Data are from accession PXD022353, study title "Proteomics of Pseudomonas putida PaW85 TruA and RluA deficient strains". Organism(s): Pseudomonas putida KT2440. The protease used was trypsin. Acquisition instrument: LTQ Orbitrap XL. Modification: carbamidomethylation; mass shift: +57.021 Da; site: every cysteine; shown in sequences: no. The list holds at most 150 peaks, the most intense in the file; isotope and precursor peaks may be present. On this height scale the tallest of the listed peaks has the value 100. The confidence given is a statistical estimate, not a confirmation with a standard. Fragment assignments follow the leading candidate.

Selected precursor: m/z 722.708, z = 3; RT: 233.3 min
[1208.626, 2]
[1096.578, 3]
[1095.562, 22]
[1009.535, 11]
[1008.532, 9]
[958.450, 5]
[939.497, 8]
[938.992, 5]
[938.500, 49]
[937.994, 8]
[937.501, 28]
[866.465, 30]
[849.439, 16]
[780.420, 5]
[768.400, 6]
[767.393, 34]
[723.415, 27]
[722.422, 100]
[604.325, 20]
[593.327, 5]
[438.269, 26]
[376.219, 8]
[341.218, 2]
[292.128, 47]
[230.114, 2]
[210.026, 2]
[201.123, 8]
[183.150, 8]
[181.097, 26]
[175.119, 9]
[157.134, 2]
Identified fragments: 292.128 b2, 767.393 y6, 866.465 y7, 937.501 y8, 1095.562 y10, 604.325 y5, 849.439 y7-NH3, 1009.535 y9 13C, 1008.532 y9, 376.219 y3, 201.123 internal LS, 768.400 y6 13C, 958.450 b9, 230.114 internal TQ, 1208.626 y11
What it could be:
1. YQPPGSNTLLSAAVYDLTQK | strong
Mods: none
Calculated monoisotopic mass: 2165.1004 Da
Protein match: Metal-pseudopaline receptor CntO (PP_0350, Q88QY4)
Protein's organism: Pseudomonas putida
Order taken from the database: Y1-Q2, P3-L9, D16-L17, T18-K20